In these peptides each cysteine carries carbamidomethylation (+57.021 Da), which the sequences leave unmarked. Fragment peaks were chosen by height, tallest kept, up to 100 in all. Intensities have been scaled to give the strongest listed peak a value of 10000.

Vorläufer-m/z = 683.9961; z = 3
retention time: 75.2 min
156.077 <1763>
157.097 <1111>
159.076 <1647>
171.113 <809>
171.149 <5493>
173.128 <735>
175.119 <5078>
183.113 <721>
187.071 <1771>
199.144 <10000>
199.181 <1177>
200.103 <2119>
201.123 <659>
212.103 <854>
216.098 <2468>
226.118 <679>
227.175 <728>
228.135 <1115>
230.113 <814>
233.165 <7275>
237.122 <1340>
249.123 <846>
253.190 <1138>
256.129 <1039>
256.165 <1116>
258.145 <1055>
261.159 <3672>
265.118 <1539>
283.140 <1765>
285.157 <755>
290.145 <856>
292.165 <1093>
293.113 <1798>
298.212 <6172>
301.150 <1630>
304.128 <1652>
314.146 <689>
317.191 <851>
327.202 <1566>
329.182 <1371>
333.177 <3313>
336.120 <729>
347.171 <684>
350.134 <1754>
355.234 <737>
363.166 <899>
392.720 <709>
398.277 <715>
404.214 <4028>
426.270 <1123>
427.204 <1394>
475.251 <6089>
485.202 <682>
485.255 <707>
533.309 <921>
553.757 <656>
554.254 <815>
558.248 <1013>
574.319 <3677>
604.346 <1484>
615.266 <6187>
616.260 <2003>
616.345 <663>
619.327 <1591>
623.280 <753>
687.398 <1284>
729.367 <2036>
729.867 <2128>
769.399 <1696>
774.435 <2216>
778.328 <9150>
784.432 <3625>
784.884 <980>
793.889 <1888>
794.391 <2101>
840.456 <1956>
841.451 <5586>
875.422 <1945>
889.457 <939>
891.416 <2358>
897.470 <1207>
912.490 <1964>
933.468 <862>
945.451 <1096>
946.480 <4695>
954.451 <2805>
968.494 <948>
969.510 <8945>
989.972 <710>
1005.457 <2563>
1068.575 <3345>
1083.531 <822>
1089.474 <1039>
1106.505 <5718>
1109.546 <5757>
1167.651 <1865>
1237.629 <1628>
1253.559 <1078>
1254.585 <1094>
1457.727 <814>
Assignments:
333.18,y3
404.21,y4
475.25,y5
574.32,y6
687.40,y7
774.44,y8
889.46,y9
946.48,y10
1109.55,y11
619.33,y12++
1457.73,y14
729.37,y14++
793.89,y15++
875.42,y16++
954.45,y18++
989.97,y19++
200.10,b3
301.15,b4
258.15,y2-H2O
784.88,y15-H2O++
945.45,y18-H2O++
283.14,b4-H2O
212.10,int AGT-H2O
230.11,int AGT
336.12,int YGD
350.13,int YEG
355.23,int LVAA
729.87,y14++ isotope
794.39,y15++ isotope
Best candidate: AAGTYEGYKYGDSLVAAGEK (almost certain)
Precursor mass error: -1.3 ppm
Backbone bonds with an ion: 16 of 19
Organism: Ruegeria pomeroyi
Neutral mass: 2048.966 Da

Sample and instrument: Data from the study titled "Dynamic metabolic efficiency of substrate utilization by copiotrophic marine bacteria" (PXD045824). The study covers Alteromonas macleodii and Ruegeria pomeroyi DSS-3. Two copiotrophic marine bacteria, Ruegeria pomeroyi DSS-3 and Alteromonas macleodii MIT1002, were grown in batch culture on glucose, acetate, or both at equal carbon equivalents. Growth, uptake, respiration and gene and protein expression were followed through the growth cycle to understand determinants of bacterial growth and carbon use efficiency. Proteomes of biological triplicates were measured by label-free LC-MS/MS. Experimental condition: strain: DSS-3; material: cells; medium: acetate. Digestion protease: trypsin. Run on Orbitrap Fusion.